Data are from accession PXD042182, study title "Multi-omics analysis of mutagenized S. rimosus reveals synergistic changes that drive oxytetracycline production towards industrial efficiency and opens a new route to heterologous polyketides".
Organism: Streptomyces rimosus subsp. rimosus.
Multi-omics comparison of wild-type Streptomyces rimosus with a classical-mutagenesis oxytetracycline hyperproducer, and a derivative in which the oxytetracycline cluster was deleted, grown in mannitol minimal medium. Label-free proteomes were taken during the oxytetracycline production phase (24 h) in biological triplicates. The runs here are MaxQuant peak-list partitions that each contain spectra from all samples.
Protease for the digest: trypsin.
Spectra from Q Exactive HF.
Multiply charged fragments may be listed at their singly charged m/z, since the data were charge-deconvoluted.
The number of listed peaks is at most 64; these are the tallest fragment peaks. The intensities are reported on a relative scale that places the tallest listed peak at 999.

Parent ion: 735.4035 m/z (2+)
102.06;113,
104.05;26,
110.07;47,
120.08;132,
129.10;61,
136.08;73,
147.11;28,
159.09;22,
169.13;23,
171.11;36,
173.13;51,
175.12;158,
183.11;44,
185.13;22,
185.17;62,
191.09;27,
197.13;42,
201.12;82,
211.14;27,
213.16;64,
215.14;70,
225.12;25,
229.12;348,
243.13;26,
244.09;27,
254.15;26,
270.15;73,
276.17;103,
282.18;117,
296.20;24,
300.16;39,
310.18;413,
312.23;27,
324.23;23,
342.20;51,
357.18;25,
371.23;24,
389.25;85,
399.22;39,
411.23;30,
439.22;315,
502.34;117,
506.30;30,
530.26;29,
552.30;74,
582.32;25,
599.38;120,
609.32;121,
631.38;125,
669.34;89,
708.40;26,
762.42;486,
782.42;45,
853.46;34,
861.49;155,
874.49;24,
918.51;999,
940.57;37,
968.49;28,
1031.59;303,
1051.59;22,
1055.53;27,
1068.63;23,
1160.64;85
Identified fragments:
918.51  y(8)
762.42  y(6)
310.18  b(3)
229.12  VE internal
439.22  b(4)
1031.59  y(9)
175.12  y(1)
861.49  y(7)
631.38  y(5)
609.32  b(6)
282.18  a(3)
502.34  y(4)
102.06  immonium E
276.17  y(2)
1160.64  y(10)
389.25  y(3)
201.12  VE-CO internal
552.30  b(5)
215.14  LT internal
342.20  VEL internal
183.11  a(2)
197.13  LT-H2O internal
399.22  VELG internal
300.16  ELG internal
171.11  LG internal
411.23  a(4)
708.40  b(7)
104.05  immonium M
243.13  EL internal
225.12  EL-H2O internal
Match: [-17.0265]-QVVELGVMELLTR [0.99]
Modified residues: cyclisation to pyroglutamate on the N-terminus
Chemical formula: C65H112N16O20S
Error: -2.4 ppm
Matched intensity: 77%
Cleavages seen: 10 of 12
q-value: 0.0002
Source protein: Phosphate acetyltransferase (pta, A0ABY3YY03)
Location: 17-29
Species: Streptomyces rimosus
Residues the ladder does not order: Q1-V3